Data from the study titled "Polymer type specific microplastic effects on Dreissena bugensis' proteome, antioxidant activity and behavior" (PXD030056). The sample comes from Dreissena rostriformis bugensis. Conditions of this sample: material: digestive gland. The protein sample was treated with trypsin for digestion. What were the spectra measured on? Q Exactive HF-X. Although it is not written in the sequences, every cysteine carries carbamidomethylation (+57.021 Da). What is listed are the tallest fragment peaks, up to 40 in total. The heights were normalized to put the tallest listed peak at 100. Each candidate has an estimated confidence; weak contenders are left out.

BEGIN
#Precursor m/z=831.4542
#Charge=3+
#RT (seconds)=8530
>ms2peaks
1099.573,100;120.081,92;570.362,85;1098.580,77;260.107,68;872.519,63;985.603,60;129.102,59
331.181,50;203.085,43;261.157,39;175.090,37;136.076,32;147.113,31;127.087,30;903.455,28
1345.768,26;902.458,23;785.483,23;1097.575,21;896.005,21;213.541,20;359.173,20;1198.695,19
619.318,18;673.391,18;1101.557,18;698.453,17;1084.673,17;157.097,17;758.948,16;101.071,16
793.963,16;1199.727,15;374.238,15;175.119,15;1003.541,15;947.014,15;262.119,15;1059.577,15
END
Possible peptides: {"AMGVQNTGFAGLFNVLSSKPVLNK": "90%"}
Modifications: none
Monoisotopic mass: 2491.3257 Da
Error: +6.0 ppm
Explained intensity: 66%
Bond coverage: 17 of 23
Source protein: Acid ceramidase (DPMN_112154, A0A9D4QQL8)
Location: 334-357
Precursor neutral mass: 2491.341 Da
Residues the ladder does not order: A1-M2, N6-T7, G8-F9, A10-L12, P20-V21
Ions assigned: 101.071 = Imm-Q; 120.081 = Imm-F; 129.102 = y1-H2O; 147.113 = y1; 157.097 = internal-GV; 175.090 = a2; 203.085 = b2; 260.107 = b3; 261.157 = y2; 262.119 = internal-FN; 331.181 = a4; 359.173 = b4; 374.238 = y3; 570.362 = y5; 673.391 = y12++; 698.453 = y6; 785.483 = y7; 793.963 = y15++; 872.519 = y8; 896.005 = y17++; 985.603 = y9; 1003.541 = y19++; 1084.673 = y10; 1198.695 = y11; 1345.768 = y12